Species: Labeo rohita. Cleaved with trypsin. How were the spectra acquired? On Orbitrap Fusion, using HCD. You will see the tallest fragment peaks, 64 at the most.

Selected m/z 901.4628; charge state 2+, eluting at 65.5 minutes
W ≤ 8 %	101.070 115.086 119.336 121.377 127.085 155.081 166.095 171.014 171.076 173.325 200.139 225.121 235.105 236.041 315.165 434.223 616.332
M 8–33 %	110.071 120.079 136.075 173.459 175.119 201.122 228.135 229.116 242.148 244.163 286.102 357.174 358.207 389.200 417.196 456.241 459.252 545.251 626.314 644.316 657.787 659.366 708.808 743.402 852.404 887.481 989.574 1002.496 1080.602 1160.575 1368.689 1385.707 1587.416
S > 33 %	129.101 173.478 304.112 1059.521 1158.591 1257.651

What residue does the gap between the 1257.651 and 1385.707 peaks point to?
The step is 128.056; glutamine (Q) has residue mass 128.059 and matches it.

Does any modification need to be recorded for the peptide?
Negative.

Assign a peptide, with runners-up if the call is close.
  STDIQVVGDDLTVTNPK (99%)

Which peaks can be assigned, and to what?
1059.521 [y10], 1158.591 [y11], 304.112 [b3], 129.101 [y1-H2O], 1257.651 [y12], 417.196 [b4], 286.102 [b3-H2O], 389.200 [a4], 545.251 [b5], 459.252 [y4], 1385.707 [y13], 644.316 [b6], 1002.496 [y9], 357.174 [int DIQ], 456.241 [int DIQV], 358.207 [y3], 1368.689 [y13-NH3], 244.163 [y2], 887.481 [y8], 626.314 [b6-H2O], 659.366 [y6], 229.116 [int DI], 242.148 [int IQ], 201.122 [int TV], 743.402 [b7], 315.165 [int VTN], 171.076 [b2-H2O], 101.070 [immonium Q]

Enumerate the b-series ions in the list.
b3, b4, b5, b6 and b7.

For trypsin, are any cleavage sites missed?
No.

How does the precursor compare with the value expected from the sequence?
+0.3 ppm, based on a calculated m/z of 901.4625.

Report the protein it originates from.
Arginine-glutamic acid dipeptide repeats protein (ROHU_035760, A0A498LBG8), residues 310 to 326 (other genes whose proteins hold it: 1).